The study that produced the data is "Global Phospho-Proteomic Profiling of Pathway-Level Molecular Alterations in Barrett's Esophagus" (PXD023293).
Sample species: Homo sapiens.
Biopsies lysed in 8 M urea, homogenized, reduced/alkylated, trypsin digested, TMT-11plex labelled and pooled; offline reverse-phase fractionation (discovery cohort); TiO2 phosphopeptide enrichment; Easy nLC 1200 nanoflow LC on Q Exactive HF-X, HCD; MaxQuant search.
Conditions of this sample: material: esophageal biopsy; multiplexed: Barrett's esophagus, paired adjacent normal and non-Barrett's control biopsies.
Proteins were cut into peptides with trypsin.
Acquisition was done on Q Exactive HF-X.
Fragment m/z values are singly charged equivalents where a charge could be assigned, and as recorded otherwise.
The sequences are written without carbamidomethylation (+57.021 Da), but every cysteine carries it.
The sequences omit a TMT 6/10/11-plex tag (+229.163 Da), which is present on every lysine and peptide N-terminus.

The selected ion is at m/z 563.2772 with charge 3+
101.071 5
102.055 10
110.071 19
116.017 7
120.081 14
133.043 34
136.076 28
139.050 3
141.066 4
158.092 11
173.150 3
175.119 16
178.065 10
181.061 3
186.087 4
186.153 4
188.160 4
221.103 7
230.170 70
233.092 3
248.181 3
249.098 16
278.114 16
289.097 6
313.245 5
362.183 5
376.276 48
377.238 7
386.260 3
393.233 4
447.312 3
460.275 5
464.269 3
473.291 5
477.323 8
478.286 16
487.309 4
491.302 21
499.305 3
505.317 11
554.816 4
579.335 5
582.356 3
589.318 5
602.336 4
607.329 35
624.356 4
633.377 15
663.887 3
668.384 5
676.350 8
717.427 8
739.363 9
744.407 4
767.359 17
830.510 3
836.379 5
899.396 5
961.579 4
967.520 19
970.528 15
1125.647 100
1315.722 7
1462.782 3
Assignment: FTECCQAADK - 99%
Modified residues: only the fixed ones
Matched intensity: 44%
Bond coverage: 7 of 9
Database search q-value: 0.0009
Source protein: Albumin (ALB, P02768)
Species: Homo sapiens
Observed mass: 1686.810 Da
Termini: one end was not made by the enzyme
Residues whose order the peaks leave open: C5-Q6
Annotated peaks: imm. Q (101.071), imm. E (102.055), imm. F (120.081), imm. C(cam) (133.043), intact tag (230.170), y1 (376.276), b1 (377.238), b2-H2O (460.275), y2-H2O (473.291), b2 (478.286), y2 (491.302), a3 (579.335), b3-H2O (589.318), b3 (607.329), y4 (633.377), a4 (739.363), y5-NH3 (744.407), b4 (767.359)